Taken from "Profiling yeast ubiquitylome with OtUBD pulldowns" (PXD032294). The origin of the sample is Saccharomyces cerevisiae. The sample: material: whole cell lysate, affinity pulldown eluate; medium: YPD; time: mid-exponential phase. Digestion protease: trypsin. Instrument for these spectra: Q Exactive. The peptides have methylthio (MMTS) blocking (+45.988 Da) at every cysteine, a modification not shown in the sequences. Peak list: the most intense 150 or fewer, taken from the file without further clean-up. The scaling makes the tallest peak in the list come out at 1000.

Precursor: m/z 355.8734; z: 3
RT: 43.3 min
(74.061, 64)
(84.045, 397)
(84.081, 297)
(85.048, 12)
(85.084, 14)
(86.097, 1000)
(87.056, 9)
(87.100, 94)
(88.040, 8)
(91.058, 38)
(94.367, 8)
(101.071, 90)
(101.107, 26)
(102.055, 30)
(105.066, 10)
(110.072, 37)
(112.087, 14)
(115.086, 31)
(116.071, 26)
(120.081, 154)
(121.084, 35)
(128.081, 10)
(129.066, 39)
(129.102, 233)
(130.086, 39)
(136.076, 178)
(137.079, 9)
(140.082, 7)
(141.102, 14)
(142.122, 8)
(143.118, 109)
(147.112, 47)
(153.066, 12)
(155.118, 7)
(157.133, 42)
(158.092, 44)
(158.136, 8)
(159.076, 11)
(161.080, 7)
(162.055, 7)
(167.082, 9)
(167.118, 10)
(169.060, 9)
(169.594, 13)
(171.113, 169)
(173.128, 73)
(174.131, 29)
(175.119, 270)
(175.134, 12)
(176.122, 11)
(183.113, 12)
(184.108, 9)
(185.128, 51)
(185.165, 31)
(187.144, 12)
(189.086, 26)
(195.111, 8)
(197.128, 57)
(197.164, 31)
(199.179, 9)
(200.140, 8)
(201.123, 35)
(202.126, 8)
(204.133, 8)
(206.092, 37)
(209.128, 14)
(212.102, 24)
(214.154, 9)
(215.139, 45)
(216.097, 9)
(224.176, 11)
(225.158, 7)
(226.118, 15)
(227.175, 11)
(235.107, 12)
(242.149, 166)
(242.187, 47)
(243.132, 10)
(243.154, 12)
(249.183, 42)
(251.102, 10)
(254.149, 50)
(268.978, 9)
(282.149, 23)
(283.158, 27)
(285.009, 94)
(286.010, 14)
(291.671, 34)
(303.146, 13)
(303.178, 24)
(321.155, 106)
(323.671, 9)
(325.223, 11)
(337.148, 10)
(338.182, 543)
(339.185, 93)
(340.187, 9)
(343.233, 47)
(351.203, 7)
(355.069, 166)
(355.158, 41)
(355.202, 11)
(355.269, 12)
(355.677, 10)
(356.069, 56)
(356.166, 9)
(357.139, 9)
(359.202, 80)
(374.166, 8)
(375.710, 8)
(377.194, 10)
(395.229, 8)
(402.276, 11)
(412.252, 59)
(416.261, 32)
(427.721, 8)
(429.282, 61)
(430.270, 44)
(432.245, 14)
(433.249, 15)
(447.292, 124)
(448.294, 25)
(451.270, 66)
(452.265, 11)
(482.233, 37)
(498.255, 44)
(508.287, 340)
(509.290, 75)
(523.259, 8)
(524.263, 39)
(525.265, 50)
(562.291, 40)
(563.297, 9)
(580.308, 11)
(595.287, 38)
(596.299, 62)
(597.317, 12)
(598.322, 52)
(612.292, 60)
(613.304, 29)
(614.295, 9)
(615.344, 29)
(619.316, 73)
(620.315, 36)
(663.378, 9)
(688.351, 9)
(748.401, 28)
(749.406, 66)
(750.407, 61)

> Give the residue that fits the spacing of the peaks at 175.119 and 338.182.
The peaks are 163.063 apart, matching tyrosine (Y) with residue mass 163.063.

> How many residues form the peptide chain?
The peptide has 9 residues.

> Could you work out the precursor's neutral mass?
1064.598 Da, obtained as 3 × (m/z − 1.00728).

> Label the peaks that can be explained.
175.12 y(1); 338.18 y(2); 169.59 y(2)²⁺; 451.27 y(3); 508.29 y(4); 242.19 b(2); 343.23 b(3); 430.27 b(4); 615.34 b(6); 158.09 y(1)-NH3; 321.16 y(2)-NH3; 161.08 y(2)-NH3²⁺; 619.32 y(5)-NH3; 224.18 b(2)-H2O; 225.16 b(2)-NH3; 325.22 b(3)-H2O; 412.25 b(4)-H2O; 598.32 b(6)-NH3; 101.11 a(1); 143.12 int(GI-CO); 171.11 int(GI); 187.14 int(LT-CO); 189.09 int(TS); 197.13 int(LT-H2O); 215.14 int(LT); 216.10 int(SQ); 374.17 int(TSQG); 74.06 imm T; 84.05 imm Q-NH3; 84.08 imm K-NH3; 86.10 imm L/I; 101.07 imm Q; 112.09 imm R-NH3; 136.08 imm Y; 85.05 imm Q-NH3 13C; 85.08 imm K-NH3 13C; 87.10 imm L/I 13C; 137.08 imm Y 13C; 176.12 y(1) 13C; 339.19 y(2) 13C; 340.19 y(2) 13C2; 509.29 y(4) 13C; 620.32 y(5)-NH3 13C

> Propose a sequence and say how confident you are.
  KLTSQGIYR (99%)

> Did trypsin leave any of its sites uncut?
The count is 1, after K1.

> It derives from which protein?
Phosphatidylethanolamine N-methyltransferase (CHO2, P05374), residues 513 to 521.